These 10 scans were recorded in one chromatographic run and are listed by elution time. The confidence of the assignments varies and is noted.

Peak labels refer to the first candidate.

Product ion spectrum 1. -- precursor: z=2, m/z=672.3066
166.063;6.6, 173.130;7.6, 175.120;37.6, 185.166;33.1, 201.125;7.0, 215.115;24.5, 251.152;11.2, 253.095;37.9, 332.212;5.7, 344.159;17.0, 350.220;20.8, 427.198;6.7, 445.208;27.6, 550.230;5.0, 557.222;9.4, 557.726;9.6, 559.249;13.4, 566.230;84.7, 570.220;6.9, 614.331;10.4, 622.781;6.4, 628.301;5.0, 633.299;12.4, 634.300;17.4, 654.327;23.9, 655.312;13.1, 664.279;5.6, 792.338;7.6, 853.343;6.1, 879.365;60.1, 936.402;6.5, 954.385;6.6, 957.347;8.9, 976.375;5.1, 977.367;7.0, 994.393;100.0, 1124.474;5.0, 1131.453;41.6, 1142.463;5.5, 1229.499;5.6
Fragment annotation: 175.12 -> y1+; 185.17 -> a2+; 251.15 -> IH internal; 253.10 -> HD internal; 332.21 -> b3-H2O+; 350.22 -> b3+; 550.23 -> y4+; 557.22 -> y9-H2O++; 557.73 -> y9-H2O++ isotope; 566.23 -> y9++; 664.28 -> y5+; 792.34 -> y6+; 879.37 -> y7+; 976.38 -> y8-H2O+; 977.37 -> y8-NH3+; 994.39 -> y8+; 1131.45 -> y9+
Candidate: VIHDSQNN[Ammonia-loss]YDR (tentative) or VIHDSQN[Ammonia-loss]NYDR (speculative)
The fragments leave the site open.

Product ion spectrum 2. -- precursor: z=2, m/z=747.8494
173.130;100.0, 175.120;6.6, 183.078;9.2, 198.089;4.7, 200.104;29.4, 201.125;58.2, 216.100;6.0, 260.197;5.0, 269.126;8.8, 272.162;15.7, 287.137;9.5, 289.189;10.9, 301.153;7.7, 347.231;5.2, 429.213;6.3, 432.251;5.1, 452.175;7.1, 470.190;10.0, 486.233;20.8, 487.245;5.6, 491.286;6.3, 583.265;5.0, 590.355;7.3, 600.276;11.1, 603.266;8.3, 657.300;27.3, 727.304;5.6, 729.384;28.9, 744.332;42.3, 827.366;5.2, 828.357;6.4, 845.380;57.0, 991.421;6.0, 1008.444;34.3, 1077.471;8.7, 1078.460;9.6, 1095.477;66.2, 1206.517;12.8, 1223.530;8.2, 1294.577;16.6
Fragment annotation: 173.13 -> a2+; 198.09 -> QS-H2O internal; 200.10 -> AQ internal; 201.13 -> b2+; 216.10 -> QS internal; 269.13 -> AQS-H2O internal; 272.16 -> b3+; 287.14 -> AQS internal; 301.15 -> y3+; 429.21 -> y4+; 486.23 -> y5+; 600.28 -> y6+; 603.27 -> y12-H2O++; 657.30 -> y7+; 727.30 -> y8-NH3+; 744.33 -> y8+; 827.37 -> y9-H2O+; 828.36 -> y9-NH3+; 845.38 -> y9+; 991.42 -> y10-NH3+; 1008.44 -> y10+; 1077.47 -> y11-H2O+; 1078.46 -> y11-NH3+; 1095.48 -> y11+; 1206.52 -> y12-NH3+; 1223.53 -> y12+; 1294.58 -> y13+
Candidate: SIAQSYTSGNGQN[Ammonia-loss]GK (tentative) or SIAQSYTSGNGQ[Ammonia-loss]NGK (speculative)
The fragments leave the site open.

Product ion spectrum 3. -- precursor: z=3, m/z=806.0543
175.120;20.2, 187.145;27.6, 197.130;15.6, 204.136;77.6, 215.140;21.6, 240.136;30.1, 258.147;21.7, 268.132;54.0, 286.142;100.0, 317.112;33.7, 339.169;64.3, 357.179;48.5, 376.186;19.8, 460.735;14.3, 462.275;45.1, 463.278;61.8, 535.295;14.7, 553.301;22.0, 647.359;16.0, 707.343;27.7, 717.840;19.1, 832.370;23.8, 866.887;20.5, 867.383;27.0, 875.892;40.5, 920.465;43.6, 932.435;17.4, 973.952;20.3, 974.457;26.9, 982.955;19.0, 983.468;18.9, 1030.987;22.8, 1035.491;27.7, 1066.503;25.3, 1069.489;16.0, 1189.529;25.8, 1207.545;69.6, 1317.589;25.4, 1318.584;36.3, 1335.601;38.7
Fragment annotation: 197.13 -> LT[Dehydrated] internal; 204.14 -> y2+; 258.15 -> a3+; 268.13 -> b3-H2O+; 286.14 -> b3+; 317.11 -> SND internal; 339.17 -> b4-H2O+; 357.18 -> b4+; 376.19 -> y4+; 460.74 -> y9++; 535.30 -> b6-H2O+; 553.30 -> b6+; 707.34 -> y7+; 717.84 -> y14++; 832.37 -> y16++; 866.89 -> y17-H2O++; 867.38 -> y17-NH3++; 875.89 -> y17++; 920.47 -> y9+; 932.44 -> y18++; 973.95 -> y19++; 974.46 -> y19++ isotope; 1035.49 -> y10+; 1189.53 -> y12-H2O+; 1207.55 -> y12+; 1317.59 -> y13-H2O+; 1318.58 -> y13-NH3+; 1335.60 -> y13+
Candidate: DGLALT[Dehydrated]LSNDVQGDDGRPAYGDGK (fair) or D[Dehydrated]GLALTLSNDVQGDDGRPAYGDGK (speculative)
The fragments leave the site open.

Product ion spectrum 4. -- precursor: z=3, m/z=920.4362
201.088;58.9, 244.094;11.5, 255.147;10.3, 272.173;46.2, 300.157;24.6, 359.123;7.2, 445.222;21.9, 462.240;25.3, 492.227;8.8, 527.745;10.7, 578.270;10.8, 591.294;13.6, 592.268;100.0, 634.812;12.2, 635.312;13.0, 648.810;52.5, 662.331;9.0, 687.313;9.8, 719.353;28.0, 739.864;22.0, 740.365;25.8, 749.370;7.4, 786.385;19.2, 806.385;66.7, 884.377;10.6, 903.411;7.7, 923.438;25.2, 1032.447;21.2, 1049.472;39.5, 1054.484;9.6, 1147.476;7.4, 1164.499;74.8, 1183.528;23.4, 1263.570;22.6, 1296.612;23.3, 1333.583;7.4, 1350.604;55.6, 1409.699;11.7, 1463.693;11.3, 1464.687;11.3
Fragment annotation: 201.09 -> b2+; 244.09 -> DQ internal; 255.15 -> y2-NH3+; 272.17 -> y2+; 300.16 -> b3+; 359.12 -> DQD internal; 445.22 -> y3-NH3+; 527.75 -> b9++; 591.29 -> y4+; 592.27 -> b10++; 648.81 -> b11++; 662.33 -> y5+; 687.31 -> b6+; 719.35 -> y6+; 739.86 -> b13-H2O++; 740.37 -> b13-H2O++ isotope; 786.39 -> b7+; 806.39 -> y7+; 923.44 -> b8+; 1032.45 -> y9-NH3+; 1049.47 -> y9+; 1054.48 -> b9+; 1147.48 -> y10-NH3+; 1164.50 -> y10+; 1183.53 -> b10+; 1263.57 -> y11+; 1296.61 -> b11+; 1333.58 -> y12-NH3+; 1350.60 -> y12+; 1409.70 -> b12+; 1463.69 -> y13+; 1464.69 -> y13+ isotope
Candidate: AEVYSHVHMELISVDQDSGAEW[Trp->Kynurenin]PR (good)
Elemental formula: C119H179N33O41S
Stretches of unproven order: A1-E2, Y4-H6, Q16-D17, E21-W22, P23-R24

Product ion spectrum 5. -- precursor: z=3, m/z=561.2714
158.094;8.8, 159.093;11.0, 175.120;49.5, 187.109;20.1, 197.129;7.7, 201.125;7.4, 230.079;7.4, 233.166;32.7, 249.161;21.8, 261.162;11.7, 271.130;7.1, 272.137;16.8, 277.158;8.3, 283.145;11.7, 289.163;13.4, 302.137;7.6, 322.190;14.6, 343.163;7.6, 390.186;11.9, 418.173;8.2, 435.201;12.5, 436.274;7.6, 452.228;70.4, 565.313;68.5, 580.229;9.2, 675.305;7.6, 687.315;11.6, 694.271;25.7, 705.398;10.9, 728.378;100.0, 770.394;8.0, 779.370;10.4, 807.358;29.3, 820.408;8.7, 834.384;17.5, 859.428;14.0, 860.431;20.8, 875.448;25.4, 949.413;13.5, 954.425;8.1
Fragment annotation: 158.09 -> y1-NH3+; 175.12 -> y1+; 230.08 -> DN internal; 233.17 -> LF-CO internal; 249.16 -> YI-CO internal; 261.16 -> LF internal; 272.14 -> y2-NH3+; 277.16 -> YI internal; 289.16 -> y2+; 302.14 -> DK[Carboxymethyl] internal; 343.16 -> DNL internal; 435.20 -> y3-NH3+; 452.23 -> y3+; 565.31 -> y4+; 580.23 -> b4+; 694.27 -> b5+; 728.38 -> y5+; 807.36 -> b6+; 875.45 -> y6+; 954.43 -> b7+
Candidate: YDK[Carboxymethyl]DNLFYIYNR (fair)

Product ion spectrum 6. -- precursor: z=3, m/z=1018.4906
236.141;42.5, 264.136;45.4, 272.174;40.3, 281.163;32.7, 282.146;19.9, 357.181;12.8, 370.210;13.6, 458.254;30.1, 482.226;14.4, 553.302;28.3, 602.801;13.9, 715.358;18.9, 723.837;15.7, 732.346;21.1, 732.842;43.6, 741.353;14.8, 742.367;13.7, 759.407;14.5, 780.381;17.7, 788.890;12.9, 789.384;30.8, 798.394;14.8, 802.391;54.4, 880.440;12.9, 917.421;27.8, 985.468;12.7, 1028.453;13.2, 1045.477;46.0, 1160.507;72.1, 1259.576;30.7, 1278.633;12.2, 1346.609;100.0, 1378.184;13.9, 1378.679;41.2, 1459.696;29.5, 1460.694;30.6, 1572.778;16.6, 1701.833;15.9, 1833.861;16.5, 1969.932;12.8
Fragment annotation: 272.17 -> y2+; 281.16 -> b2-H2O+; 282.15 -> b2-NH3+; 370.21 -> b3+; 458.25 -> y3+; 482.23 -> b4-NH3+; 602.80 -> b10-NH3++; 715.36 -> y6+; 732.35 -> b12-H2O++; 732.84 -> b12-NH3++; 741.35 -> b12++; 788.89 -> b13-H2O++; 789.38 -> b13-NH3++; 802.39 -> y7+; 917.42 -> y8+; 1028.45 -> y9-NH3+; 1045.48 -> y9+; 1160.51 -> y10+; 1259.58 -> y11+; 1346.61 -> y12+; 1459.70 -> y13+; 1460.69 -> y13+ isotope; 1572.78 -> y14+; 1701.83 -> y15+; 1969.93 -> y17+
Candidate: [Acetyl]-QKAEVYSHVHMELISVDQDSGAEWPR (fair) or QK[Acetyl]AEVYSHVHMELISVDQDSGAEWPR (speculative)
The fragments leave the site open.

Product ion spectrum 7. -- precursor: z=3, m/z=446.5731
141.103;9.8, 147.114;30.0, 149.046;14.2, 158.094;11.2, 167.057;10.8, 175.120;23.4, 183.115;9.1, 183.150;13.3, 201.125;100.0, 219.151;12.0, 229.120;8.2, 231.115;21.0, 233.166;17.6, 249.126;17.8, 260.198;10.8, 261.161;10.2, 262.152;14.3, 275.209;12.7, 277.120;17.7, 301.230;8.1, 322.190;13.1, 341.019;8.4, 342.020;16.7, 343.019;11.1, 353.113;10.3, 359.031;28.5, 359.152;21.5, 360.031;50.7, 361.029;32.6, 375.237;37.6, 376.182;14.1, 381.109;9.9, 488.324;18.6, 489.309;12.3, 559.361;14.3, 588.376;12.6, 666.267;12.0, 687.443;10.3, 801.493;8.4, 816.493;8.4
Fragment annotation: 158.09 -> y1-NH3+; 175.12 -> y1+; 262.15 -> y2+; 375.24 -> y3+; 488.32 -> y4+; 559.36 -> y5+; 666.27 -> b5+; 801.49 -> y7+
Candidate: [Acetyl]-GNWHELAILSR (fair)

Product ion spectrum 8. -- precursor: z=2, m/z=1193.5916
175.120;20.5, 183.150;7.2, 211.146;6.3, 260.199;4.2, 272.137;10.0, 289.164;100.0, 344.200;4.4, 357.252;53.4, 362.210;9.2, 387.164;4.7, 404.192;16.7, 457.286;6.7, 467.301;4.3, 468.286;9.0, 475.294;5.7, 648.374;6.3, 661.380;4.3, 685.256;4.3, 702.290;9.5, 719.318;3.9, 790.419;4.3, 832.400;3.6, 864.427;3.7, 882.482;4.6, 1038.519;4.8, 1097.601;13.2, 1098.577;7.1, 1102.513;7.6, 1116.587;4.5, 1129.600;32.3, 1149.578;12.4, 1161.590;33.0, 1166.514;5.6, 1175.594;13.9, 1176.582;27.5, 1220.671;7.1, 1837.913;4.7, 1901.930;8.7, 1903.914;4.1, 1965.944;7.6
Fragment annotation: 260.20 -> y2+; 357.25 -> y3+; 467.30 -> y4-H2O+; 468.29 -> y4-NH3+; 648.37 -> y5+; 882.48 -> y7+; 1102.51 -> b10-CH4SO+; 1161.59 -> precursor-CH4SO++; 1166.51 -> b10+; 1220.67 -> y11+; 1965.94 -> b18-CH4SO+
Candidate: M[Dioxidation]RDMPIATM[Oxidation]APGALSFYQPLK (speculative) or MRDM[Dioxidation]PIATM[Oxidation]APGALSFYQPLK (speculative) or M[Dioxidation]RDM[Oxidation]PIATMAPGALSFYQPLK (speculative)
The fragments leave the site open.

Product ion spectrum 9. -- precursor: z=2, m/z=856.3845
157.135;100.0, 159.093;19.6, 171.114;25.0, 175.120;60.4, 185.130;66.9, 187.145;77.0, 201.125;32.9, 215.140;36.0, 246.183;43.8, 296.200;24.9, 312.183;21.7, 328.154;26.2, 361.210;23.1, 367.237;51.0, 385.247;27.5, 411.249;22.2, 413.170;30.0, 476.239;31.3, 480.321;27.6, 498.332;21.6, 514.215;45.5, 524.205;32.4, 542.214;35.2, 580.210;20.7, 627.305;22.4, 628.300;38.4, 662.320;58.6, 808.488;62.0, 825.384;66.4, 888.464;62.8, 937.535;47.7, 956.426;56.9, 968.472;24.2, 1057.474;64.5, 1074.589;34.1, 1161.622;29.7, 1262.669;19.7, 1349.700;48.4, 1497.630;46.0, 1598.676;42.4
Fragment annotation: 159.09 -> immonium W; 187.15 -> a2+; 215.14 -> b2+; 246.18 -> y2+; 361.21 -> y3+; 476.24 -> y4+; 514.22 -> a5+; 524.21 -> b5-H2O+; 542.21 -> b5+; 580.21 -> YWDD internal; 662.32 -> y5+; 825.38 -> y6+; 956.43 -> y7+; 1057.47 -> y8+; 1497.63 -> y12+; 1598.68 -> y13+
Candidate: ITDD[Dehydrated]DLTMYWDDVK (speculative) or ITD[Dehydrated]DDLTMYWDDVK (speculative) or ITDDD[Dehydrated]LTMYWDDVK (speculative)
The fragments leave the site open.

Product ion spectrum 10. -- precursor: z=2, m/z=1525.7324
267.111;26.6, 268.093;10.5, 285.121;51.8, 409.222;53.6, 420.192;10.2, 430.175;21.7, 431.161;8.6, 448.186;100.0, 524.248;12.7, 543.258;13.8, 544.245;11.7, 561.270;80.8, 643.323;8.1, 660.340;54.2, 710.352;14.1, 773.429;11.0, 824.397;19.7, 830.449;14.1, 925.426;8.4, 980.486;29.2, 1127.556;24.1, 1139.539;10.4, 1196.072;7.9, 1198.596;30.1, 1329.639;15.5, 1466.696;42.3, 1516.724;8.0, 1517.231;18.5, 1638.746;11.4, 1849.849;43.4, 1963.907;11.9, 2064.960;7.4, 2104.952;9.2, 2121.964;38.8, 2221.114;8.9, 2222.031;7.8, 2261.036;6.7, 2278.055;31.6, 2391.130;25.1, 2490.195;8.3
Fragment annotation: 267.11 -> b2-H2O+; 268.09 -> b2-NH3+; 285.12 -> b2+; 409.22 -> y3+; 420.19 -> a3+; 430.18 -> b3-H2O+; 431.16 -> b3-NH3+; 448.19 -> b3+; 524.25 -> y4+; 543.26 -> b4-H2O+; 544.25 -> b4-NH3+; 561.27 -> b4+; 660.34 -> b5+; 710.35 -> y6+; 773.43 -> b6+; 824.40 -> y7+; 830.45 -> b7+; 925.43 -> y17++; 980.49 -> y9+; 1127.56 -> y10+; 1139.54 -> y22++; 1196.07 -> y23++; 1198.60 -> y11+; 1329.64 -> y12+; 1466.70 -> y13+; 1516.72 -> precursor-H2O++; 1517.23 -> precursor-NH3++; 1638.75 -> y15+; 1849.85 -> y17+; 1963.91 -> y18+; 2104.95 -> y20-NH3+; 2121.96 -> y20+; 2261.04 -> y22-NH3+; 2278.06 -> y22+; 2391.13 -> y23+; 2490.20 -> y24+
Candidate: [Acetyl]-NQYLVLGVGTNPNGDHMAFGVNSVDSFR (fair)

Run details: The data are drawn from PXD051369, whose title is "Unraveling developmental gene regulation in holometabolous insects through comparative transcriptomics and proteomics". Species of origin: Bombyx mori. Experimental condition: material: whole animal; time: egg, freshly laid (white); stage: egg. The digestion used trypsin. MS/MS on Orbitrap Exploris 480, fragmentation by HCD.